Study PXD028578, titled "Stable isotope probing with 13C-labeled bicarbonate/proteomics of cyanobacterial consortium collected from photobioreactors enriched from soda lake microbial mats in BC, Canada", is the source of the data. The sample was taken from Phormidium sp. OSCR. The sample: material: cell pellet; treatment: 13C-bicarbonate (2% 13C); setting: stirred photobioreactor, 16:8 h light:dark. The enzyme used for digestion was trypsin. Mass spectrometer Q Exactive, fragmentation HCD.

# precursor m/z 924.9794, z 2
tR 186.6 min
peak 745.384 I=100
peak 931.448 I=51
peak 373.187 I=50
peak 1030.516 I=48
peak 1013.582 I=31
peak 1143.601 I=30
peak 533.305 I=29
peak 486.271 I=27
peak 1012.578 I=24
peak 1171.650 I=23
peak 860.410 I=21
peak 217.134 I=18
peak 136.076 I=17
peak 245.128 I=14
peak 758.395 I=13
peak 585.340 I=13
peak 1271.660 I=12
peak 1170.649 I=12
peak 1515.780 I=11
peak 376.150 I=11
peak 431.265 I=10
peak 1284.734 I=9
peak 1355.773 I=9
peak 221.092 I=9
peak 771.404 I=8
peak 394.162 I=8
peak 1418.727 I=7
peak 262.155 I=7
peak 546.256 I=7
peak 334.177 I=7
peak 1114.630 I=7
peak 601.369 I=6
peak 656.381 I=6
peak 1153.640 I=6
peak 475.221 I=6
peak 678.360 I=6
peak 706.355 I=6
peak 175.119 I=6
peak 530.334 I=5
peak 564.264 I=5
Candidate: YGLPFQLVADPDGTVTR (very strong, 99%)
Calculated mass: 1847.9418 Da
Matched intensity: 72%
Backbone bonds with an ion: 11 of 16
Measured neutral mass: 1847.944 Da
Matched peaks: imm. Y (136.076), y1 (175.119), internal-PF-CO (217.134), b2 (221.092), internal-PF (245.128), b3 (334.177), internal-PFQ (373.187), internal-LPFQ (486.271), y5 (533.305), internal-PFQLV (585.340), internal-PFQLVA (656.381), a6 (678.360), b6 (706.355), y7 (745.384), y14 2+ (758.395), y8 (860.410), y9 (931.448), y10 (1030.516), y11 (1143.601), y12 (1271.660), y13 (1418.727), y14 (1515.780)
Likely co-fragmented peptide: ETYVALGTPGASVAVGVQK (2+), giving b3 (394.162), y5 (530.334), b5 (564.264), y6 (601.369), y11 (1012.578), y13 (1170.649)